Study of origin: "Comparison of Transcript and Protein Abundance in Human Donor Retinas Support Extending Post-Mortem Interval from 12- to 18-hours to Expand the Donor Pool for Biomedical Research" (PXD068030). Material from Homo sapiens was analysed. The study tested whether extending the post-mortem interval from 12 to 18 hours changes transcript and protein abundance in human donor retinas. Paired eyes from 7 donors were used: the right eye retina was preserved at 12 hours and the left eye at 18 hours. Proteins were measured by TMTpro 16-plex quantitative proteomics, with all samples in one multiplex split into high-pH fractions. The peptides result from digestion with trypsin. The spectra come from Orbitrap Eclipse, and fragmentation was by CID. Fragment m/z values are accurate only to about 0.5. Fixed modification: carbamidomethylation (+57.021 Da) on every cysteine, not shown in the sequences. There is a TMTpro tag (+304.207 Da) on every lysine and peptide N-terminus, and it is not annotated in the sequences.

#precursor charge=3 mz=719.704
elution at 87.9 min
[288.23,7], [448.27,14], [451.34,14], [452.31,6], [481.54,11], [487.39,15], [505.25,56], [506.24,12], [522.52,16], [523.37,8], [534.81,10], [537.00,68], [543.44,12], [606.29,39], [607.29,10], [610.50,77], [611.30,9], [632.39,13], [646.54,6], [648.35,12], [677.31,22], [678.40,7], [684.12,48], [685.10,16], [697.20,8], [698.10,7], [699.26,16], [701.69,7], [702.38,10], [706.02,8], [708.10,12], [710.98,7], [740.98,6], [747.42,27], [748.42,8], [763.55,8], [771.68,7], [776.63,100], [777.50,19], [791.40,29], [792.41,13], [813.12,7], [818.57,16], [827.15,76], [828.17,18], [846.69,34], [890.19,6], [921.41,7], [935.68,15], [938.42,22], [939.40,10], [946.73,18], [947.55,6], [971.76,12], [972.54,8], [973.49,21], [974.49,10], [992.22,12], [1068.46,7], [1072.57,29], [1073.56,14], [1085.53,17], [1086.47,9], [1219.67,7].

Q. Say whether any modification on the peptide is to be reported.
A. None.

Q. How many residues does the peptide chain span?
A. It has 16 residues.

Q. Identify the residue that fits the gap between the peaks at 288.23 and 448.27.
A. Delta = 160.04; match: cysteine (C) with carbamidomethylation (residue mass 160.03).

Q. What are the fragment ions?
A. {"288.23": "y2 +LR", "448.27": "y3 +C", "505.25": "y4 +G", "606.29": "y5 +T", "677.31": "y6 +A", "791.40": "y7 +N", "938.42": "y8 +F", "1085.53": "y9 +F", "543.44": "y9^2", "706.02": "y12^2 +PEV", "763.55": "y13^2 +D", "813.12": "y14^2 +V", "632.39": "b3 +EVV", "747.42": "b4 +D", "973.49": "b6 +PE", "1072.57": "b7 +V", "537.00": "b7^2", "1219.67": "b8 +F", "610.50": "b8^2", "684.12": "b9^2 +F", "740.98": "b10^2 +N", "776.63": "b11^2 +A", "827.15": "b12^2 +T", "935.68": "b14^2 +GC", "992.22": "b15^2 +L", "921.41": "y8-NH3", "1068.46": "y9-NH3", "648.35": "y11-H2O^2", "846.69": "b13-H2O^2", "506.24": "y4 isotope", "607.29": "y5 isotope", "678.40": "y6 isotope", "748.42": "b4 isotope", "792.41": "y7 isotope", "939.40": "y8 isotope", "974.49": "b6 isotope", "1073.56": "b7 isotope", "1086.47": "y9 isotope"}

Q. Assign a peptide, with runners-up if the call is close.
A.
* EVVDPEVFFNATGCLR (99%)

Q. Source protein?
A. Plakophilin-1 (PKP1, Q13835), residues 396 to 411.